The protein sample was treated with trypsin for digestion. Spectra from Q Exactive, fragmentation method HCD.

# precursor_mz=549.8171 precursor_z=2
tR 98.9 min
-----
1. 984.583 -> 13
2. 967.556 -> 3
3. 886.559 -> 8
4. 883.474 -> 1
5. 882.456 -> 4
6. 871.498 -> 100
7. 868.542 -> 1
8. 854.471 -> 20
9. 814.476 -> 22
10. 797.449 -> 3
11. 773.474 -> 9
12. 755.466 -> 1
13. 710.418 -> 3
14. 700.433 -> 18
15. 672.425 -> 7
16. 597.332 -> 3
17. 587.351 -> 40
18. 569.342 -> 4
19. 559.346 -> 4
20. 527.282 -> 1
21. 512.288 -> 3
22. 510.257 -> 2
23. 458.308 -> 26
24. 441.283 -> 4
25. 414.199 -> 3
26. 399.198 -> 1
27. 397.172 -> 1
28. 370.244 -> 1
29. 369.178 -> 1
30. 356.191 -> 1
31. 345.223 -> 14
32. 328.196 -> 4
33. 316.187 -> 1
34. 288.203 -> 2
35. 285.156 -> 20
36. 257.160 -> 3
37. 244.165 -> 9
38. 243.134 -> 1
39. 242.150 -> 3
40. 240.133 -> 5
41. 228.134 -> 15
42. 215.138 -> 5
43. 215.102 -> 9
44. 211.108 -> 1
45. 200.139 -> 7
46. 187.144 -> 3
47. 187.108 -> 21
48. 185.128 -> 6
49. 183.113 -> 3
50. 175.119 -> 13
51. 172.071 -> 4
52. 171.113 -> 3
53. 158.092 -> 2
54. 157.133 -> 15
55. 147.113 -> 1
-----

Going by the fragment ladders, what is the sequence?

The precursor's neutral mass is 1097.620 Da, given m/z 549.8171 and charge 2+.

y series, read from the C-terminus, beginning at water plus a proton (19.018):
y1 175.119: +156.101 = R
y2 288.203: +113.084 = L/I
y3 345.223: +57.020 = G
y4 458.308: +113.085 = L/I
y5 587.351: +129.043 = E
y6 700.433: +113.082 = L/I
y7 814.476: +114.043 = N
y8 871.498: +57.022 = G
y9 984.583: +113.085 = L/I
Last y -> MH+ (whole peptide): 114.04 = perhaps N, or G + G

b series, N-terminal residue first, counted from a proton (1.007):
b2 228.134: +227.127 = perhaps A + R, or L/I + N, or Q + V (order unknown)
b3 285.156: +57.022 = G
b4 399.198: +114.042 = N

Partial sequence: [gap 114.04]LGNLELGLR. Each L may be isoleucine.

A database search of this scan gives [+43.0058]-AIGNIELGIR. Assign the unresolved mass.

[+43.0058]-A weighs 114.043, for the gap of 114.04.
Peptide mass: 1097.619 Da (calculated).

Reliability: 85%
Assigned peaks:
m/z 158.092: y1-NH3
m/z 171.113: internal-IG
m/z 172.071: internal-GN
m/z 175.119: y1
m/z 200.139: a2
m/z 215.138: internal-IE-CO
m/z 228.134: b2
m/z 243.134: internal-IE
m/z 257.160: a3
m/z 285.156: b3
m/z 288.203: y2
m/z 328.196: y3-NH3
m/z 345.223: y3
m/z 399.198: b4
m/z 414.199: internal-GNIE
m/z 441.283: y4-NH3
m/z 458.308: y4
m/z 569.342: y5-H2O
m/z 587.351: y5
m/z 700.433: y6
m/z 797.449: y7-NH3
m/z 814.476: y7
m/z 854.471: y8-NH3
m/z 871.498: y8
m/z 967.556: y9-NH3
m/z 984.583: y9